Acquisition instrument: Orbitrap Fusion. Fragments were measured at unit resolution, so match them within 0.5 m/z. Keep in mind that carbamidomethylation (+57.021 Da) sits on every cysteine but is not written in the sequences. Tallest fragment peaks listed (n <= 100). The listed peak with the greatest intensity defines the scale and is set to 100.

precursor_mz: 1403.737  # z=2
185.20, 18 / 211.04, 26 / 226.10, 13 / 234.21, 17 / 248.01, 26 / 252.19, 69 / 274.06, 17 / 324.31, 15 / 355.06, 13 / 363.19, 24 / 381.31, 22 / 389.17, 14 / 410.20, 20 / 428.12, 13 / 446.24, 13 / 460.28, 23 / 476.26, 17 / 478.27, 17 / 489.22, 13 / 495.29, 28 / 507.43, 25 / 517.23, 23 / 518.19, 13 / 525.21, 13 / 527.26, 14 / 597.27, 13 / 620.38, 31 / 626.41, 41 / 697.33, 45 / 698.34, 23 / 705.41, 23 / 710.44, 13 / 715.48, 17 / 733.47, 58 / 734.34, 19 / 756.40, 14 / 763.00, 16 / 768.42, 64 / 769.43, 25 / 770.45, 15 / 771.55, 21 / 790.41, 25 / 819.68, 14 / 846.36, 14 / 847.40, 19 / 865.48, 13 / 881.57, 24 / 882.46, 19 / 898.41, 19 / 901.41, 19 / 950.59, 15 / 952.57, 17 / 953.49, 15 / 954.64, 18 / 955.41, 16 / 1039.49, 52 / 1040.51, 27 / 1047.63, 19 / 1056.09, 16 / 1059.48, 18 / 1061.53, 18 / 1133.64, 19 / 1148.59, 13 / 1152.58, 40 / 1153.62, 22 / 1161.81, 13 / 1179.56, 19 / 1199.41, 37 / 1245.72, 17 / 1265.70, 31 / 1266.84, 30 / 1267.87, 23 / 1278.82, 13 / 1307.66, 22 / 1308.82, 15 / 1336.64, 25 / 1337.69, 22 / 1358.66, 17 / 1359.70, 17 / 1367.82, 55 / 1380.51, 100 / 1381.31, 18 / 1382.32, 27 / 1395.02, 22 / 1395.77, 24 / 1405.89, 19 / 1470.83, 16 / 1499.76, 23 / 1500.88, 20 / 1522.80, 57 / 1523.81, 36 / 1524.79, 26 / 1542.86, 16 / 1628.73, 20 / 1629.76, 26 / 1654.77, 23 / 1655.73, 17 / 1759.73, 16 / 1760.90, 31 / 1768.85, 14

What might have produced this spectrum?
SGEK(+8)PLLGGSLMEYAILSAIAAMNEPK(+8)
Chance of being right: 99%

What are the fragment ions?
252.19 -> y2; 381.31 -> y3; 495.29 -> y4; 626.41 -> y5; 697.33 -> y6; 768.42 -> y7; 881.57 -> y8; 952.57 -> y9; 1039.49 -> y10; 1152.58 -> y11; 1265.70 -> y12; 1336.64 -> y13; 1499.76 -> y14; 1628.73 -> y15; 1199.41 -> y23++; 274.06 -> b3; 410.20 -> b4; 620.38 -> b6; 733.47 -> b7; 790.41 -> b8; 847.40 -> b9; 1047.63 -> b11; 1307.66 -> b13; 1470.83 -> b14; 1654.77 -> b16; 234.21 -> y2-H2O; 363.19 -> y3-H2O; 478.27 -> y4-NH3; 489.22 -> b5-H2O; 715.48 -> b7-H2O; 705.41 -> a7; 1395.02 -> prec-H2O++; 698.34 -> y6 iso1; 734.34 -> b7 iso1; 769.43 -> y7 iso1; 1040.51 -> y10 iso1; 1153.62 -> y11 iso1; 1266.84 -> y12 iso1; 1308.82 -> b13 iso1; 1337.69 -> y13 iso1; 1500.88 -> y14 iso1; 1655.73 -> b16 iso1

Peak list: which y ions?
y2, y3, y4, y5, y6, y7, y8, y9, y10, y11, y12, y13, y14, y15 and y23.

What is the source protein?
Heterochromatin protein 1-binding protein 3 (HP1BP3, Q5SSJ5), residues 331 to 357.